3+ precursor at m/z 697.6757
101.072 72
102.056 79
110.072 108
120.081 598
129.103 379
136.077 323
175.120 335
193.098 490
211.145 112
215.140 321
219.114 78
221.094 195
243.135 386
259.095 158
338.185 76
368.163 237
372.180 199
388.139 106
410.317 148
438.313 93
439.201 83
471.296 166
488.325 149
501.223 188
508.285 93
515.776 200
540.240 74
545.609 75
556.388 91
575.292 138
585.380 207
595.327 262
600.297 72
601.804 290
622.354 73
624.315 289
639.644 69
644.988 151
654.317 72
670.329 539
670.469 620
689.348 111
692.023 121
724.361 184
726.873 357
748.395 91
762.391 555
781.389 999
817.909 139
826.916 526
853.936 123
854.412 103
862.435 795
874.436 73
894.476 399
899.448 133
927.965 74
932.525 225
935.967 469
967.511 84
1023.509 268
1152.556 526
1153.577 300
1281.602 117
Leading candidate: GYFAEALHGDLSQQQRDR
Confidence: 0.99
Could also be: n/a
Precursor mass error: +5.9 ppm; Cleavages seen: 9 of 17; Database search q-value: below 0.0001; Protein: ATP-dependent RNA helicase CshA (DEACI_0370, A0A8S0Y3W4); Position in protein: 270-287; Organism: Acididesulfobacillus acetoxydans; Order not shown by the fragments: G1-Y2, G9-D10, L11-D17
Identified fragments:
ion	m/z
y1	175.120
y8++	515.776
y10++	601.804
y11++	670.329
y12++	726.873
y13++	762.391
y14++	826.916
y15++	862.435
y15+++	575.292
y16++	935.967
y16+++	624.315
b2	221.094
b3	368.163
b4	439.201
y7-H2O	899.448
y14-H2O++	817.909
a2	193.098
int FA	219.114
imm Q	101.072
imm E	102.056
imm H	110.072
imm F	120.081
imm Y	136.077
Looks chimeric with: IEEELGESAVYR (2+), giving b2 243.135, y2 338.185, b3 372.180, b4 501.223, y5 595.327, y7 781.389, y8 894.476, y10 1152.556, y11 1281.602

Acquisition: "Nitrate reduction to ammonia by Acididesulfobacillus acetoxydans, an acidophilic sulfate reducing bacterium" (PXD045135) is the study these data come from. organism=Acididesulfobacillus acetoxydans. Experimental condition: strain: DSM 29876; material: cells; medium: anoxic basal medium with glycerol and yeast extract; time: mid-exponential phase; treatment: nitrate as electron acceptor (20 mM nitrate). Digestion enzyme: trypsin. MS/MS on Orbitrap Exploris 480, fragmentation by HCD.